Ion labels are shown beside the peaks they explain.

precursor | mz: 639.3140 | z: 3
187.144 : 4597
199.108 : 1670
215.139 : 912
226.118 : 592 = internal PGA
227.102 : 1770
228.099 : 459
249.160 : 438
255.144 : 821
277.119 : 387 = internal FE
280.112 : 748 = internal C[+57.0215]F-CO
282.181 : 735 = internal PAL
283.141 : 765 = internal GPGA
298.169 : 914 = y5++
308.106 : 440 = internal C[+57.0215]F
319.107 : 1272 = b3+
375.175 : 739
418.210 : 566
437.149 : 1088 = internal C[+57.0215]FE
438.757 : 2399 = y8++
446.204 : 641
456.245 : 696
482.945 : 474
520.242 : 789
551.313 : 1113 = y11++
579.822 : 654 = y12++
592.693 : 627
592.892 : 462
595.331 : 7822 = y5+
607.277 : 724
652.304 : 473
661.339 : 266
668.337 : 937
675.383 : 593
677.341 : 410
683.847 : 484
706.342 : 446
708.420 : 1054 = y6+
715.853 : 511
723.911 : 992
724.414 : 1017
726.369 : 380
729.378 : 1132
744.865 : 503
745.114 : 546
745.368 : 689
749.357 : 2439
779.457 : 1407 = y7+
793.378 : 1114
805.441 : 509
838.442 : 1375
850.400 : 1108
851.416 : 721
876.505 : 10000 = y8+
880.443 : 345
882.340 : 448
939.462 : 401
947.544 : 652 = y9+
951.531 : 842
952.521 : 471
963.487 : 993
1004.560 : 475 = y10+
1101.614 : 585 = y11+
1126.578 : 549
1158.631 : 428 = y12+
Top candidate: SAC[+57.0215]FEYGPGAPALPSHVR
Est. probability: 99%
Mods: carbamidomethylation on C3; Chemical formula: C85H126N24O25S; Precursor mass error: +8.1 ppm; Intensity explained: 47%; Protein match: UPF0598 protein C8orf82 (C8orf82, Q6P1X6); Order not shown by the fragments: S1-C3, F4-Y6, P14-R18

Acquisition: The analysed material came from Homo sapiens. Fragmentation type: HCD.